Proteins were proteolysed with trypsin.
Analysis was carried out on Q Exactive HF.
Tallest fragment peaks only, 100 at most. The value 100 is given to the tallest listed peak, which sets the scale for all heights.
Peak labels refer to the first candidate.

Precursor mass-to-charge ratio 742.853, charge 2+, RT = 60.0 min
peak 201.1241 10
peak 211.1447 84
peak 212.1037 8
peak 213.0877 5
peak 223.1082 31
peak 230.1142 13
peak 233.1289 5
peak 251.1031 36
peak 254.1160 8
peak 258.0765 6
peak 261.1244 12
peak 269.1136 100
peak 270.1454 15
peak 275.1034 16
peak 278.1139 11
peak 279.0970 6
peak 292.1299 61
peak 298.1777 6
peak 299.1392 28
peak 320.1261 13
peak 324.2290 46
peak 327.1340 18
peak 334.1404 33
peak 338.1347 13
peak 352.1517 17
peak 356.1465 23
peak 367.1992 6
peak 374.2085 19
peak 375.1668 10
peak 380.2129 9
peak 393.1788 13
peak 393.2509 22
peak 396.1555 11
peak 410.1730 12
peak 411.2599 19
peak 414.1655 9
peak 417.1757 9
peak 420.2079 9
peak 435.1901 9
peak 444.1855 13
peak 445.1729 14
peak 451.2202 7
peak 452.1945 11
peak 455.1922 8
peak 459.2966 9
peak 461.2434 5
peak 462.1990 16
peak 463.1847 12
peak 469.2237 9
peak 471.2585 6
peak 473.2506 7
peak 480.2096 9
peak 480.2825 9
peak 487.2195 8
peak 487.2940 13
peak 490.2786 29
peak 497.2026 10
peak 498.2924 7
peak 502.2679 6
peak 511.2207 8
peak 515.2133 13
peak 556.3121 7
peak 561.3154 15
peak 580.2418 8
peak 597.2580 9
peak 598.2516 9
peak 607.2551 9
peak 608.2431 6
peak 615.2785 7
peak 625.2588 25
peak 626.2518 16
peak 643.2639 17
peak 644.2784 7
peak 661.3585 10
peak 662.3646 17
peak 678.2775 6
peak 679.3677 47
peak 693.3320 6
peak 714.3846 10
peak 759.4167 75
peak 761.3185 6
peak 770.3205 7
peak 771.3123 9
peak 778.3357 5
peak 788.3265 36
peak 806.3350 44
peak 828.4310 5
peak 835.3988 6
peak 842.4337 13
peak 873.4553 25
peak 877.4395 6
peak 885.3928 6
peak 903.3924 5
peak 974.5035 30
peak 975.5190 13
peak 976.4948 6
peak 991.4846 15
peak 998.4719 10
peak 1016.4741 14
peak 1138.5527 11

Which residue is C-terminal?
Tyrosine, symbol Y.

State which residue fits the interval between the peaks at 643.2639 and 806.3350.
The gap equals 163.0711 and corresponds to tyrosine (Y), which has a residue mass of 163.0633.

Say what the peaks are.
269.1136 = y2; 356.1465 = y3; 469.2237 = y4; 679.3677 = y6; 842.4337 = y7; 292.1299 = b2; 393.1788 = b3; 480.2096 = b4; 643.2639 = b5; 806.3350 = b6; 903.3924 = b7; 1016.4741 = b8; 251.1031 = y2-H2O; 338.1347 = y3-H2O; 451.2202 = y4-H2O; 661.3585 = y6-H2O; 275.1034 = b2-NH3; 375.1668 = b3-H2O; 462.1990 = b4-H2O; 463.1847 = b4-NH3; 625.2588 = b5-H2O; 626.2518 = b5-NH3; 788.3265 = b6-H2O; 998.4719 = b8-H2O; 615.2785 = a5; 324.2290 = int(PLL); 334.1404 = int(TSY-H2O); 352.1517 = int(TSY); 374.2085 = int(YPL); 396.1555 = int(SYY-H2O); 411.2599 = int(PLLS); 414.1655 = int(SYY); 487.2940 = int(YPLL); 498.2924 = int(PLLSS); 511.2207 = int(SYYP); 515.2133 = int(TSYY)

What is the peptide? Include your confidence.
YQTSYYPLLSSY
Reliability: 99%

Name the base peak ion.
The signal at m/z 269.1136 corresponds to y2, namely the last 2 residues (SY), charge 1+.

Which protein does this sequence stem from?
Arylphorin (LOC113516268, Q24995), residues 298 to 309.